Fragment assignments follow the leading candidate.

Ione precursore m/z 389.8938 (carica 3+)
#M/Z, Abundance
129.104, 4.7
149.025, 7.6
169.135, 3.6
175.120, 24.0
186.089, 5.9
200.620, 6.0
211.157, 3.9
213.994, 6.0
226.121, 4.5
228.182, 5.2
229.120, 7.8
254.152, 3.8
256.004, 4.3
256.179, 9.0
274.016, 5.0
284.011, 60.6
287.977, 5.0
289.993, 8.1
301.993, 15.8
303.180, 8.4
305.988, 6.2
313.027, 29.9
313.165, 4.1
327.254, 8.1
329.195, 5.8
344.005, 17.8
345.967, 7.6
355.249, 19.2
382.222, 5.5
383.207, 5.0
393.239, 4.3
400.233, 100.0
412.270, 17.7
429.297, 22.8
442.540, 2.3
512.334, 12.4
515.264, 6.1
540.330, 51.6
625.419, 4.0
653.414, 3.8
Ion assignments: y3 = 400.233; b5 = 540.330; y1 = 175.120; b3 = 355.249; b4 = 412.270; a5 = 512.334; b2 = 256.179; y2 = 303.180; a3 = 327.254; internal-LD = 229.120; y4 = 515.264; y3²⁺ = 200.620; internal-GQ = 186.089; y3-H2O = 382.222; a2 = 228.182; y3-NH3 = 383.207; internal-PQ = 226.121; a6 = 625.419; b6 = 653.414
Proposed peptide: RVVGQLDPQR
Confidence in the match: 0.99
Not ruled out: none close
Modified residues: none
Precursor error: +6.5 ppm
Cleavages seen: 8 of 9
Protein: Glutaminyl-peptide cyclotransferase-like protein (QPCTL, Q9NXS2)
Species: Homo sapiens
Observed mass: 1166.660 Da
Order not fixed by the main ion series: R1-V2

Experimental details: The material is from Homo sapiens. The digesting enzyme was trypsin. Spectra were acquired by HCD fragmentation.